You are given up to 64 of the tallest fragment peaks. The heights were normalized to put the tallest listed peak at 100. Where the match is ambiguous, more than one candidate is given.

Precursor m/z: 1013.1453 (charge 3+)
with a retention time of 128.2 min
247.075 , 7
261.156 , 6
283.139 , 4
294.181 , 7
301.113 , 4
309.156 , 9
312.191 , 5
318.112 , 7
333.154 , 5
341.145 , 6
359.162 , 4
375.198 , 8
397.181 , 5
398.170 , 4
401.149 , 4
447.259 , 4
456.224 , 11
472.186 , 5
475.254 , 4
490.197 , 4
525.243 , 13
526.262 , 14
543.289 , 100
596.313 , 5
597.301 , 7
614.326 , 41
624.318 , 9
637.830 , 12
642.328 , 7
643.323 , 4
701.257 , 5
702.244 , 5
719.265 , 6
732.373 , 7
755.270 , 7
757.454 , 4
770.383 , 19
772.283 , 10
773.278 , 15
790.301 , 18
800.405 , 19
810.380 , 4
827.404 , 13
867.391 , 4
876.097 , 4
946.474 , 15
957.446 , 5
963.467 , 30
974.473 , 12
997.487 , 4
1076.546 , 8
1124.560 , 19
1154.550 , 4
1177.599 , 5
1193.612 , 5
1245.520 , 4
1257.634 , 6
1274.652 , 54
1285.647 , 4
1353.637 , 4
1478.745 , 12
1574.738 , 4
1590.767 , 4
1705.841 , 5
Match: MDATANDAPPNFSVQGFPTIYWAPANNK
Conf.: secure, 99%
Lower-ranked matches: none in contention
Monoisotopic mass: 3036.4076 Da; Matched intensity: 74%; Bond coverage: 16 of 27; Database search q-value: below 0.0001; Protein: Protein disulfide-isomerase (NEMVEDRAFT_v1g218982, A7SXD7); Residues: 419-446; Species: Nematostella vectensis; Observed mass: 3036.414 Da; Stretches of unproven order: M1-D2, T4-A5, N6-D7, P9-F12, S13-Q15, G16-F17, P24-A25, N27-K28
Interpreted peaks: y(2) 261.156, y(3) 375.198, y(5) 543.289, y(6) 614.326, y(7) 800.405, y(8) 963.467, y(9) 1076.546, y(10) 1177.599, y(11) 1274.652, y(11)^2 637.830, y(13) 1478.745, y(20)^2 1124.560, b(2) 247.075, b(3) 318.112, b(5) 490.197, b(7) 719.265, b(8) 790.301, b(12) 1245.520, y(5)-NH3 526.262, y(6)-NH3 597.301, y(11)-NH3 1257.634, b(4)-H2O 401.149, b(5)-H2O 472.186, b(7)-H2O 701.257, b(7)-NH3 702.244, b(8)-NH3 773.278, int PAN 283.139, int PTI-H2O 294.181, int AND 301.113, int PPN 309.156, int PTI 312.191, int QGF 333.154, int PANN 397.181, int NDAP 398.170, int PPNF 456.224, int PTIY 475.254, int PPNFSV 642.328, int PTIYWA 732.373

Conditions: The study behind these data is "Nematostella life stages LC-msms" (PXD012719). Biological source: Nematostella vectensis. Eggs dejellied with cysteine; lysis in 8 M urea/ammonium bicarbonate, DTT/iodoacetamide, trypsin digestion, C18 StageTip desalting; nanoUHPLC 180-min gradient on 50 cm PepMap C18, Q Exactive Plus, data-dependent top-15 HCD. Cleaved with trypsin. The peptide ions were fragmented by HCD.